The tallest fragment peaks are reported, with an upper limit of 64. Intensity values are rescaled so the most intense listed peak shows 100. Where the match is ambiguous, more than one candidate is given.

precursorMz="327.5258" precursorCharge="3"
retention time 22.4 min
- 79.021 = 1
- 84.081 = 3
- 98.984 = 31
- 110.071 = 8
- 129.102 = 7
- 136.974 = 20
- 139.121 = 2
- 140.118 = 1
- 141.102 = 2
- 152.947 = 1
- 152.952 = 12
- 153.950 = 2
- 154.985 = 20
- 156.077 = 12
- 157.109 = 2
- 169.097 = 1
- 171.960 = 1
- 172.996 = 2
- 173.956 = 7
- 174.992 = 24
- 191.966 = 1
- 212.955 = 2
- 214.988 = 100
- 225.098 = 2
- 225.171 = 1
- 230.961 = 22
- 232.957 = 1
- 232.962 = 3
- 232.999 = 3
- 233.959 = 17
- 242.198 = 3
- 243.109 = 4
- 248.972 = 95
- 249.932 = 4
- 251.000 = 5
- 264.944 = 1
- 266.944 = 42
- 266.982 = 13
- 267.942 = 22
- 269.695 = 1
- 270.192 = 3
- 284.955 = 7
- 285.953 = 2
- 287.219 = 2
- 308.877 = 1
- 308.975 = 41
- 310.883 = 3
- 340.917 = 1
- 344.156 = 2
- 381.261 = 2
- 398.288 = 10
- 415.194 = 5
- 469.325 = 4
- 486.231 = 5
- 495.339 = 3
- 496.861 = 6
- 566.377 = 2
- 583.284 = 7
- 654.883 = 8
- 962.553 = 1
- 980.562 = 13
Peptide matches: {"RIKPAATSH": "90%"}
Modified residues: none
Formula: C42H73N15O12
Error: -0.8 ppm
Share of listed intensity explained: 13%
Bond coverage: 7 of 8
Protein match: Zinc finger protein 512 (ZNF512, Q96ME7)
Position in protein: 82-90
Observed mass: 979.556 Da
Residues the ladder does not order: R1-I2
Fragment assignments: 980.562: precursor; 156.077: y1; 398.288: b3; 110.071: imm(H); 583.284: y6; 415.194: y4; 486.231: y5; 243.109: y2; 495.339: b4; 84.081: imm(K-NH3); 270.192: b2; 242.198: a2; 344.156: y3; 566.377: b5; 225.098: y2-H2O; 381.261: b3-NH3

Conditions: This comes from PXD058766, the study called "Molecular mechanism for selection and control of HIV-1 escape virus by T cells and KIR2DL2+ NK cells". The study's record names Homo sapiens and Human immunodeficiency virus 1. The sample: strain: CD4.221-C*12:02; material: B lymphoblastoid cells; treatment: HIV-1 NL4-3 PolV472A infection; genotype: virus Pol V472A mutant; time: 3 days post infection; extract: HLA class I peptides (W6/32 immunoprecipitation); fraction: even fraction pool. No protease step here; the peptides were measured undigested. MS instrument: Q Exactive HF.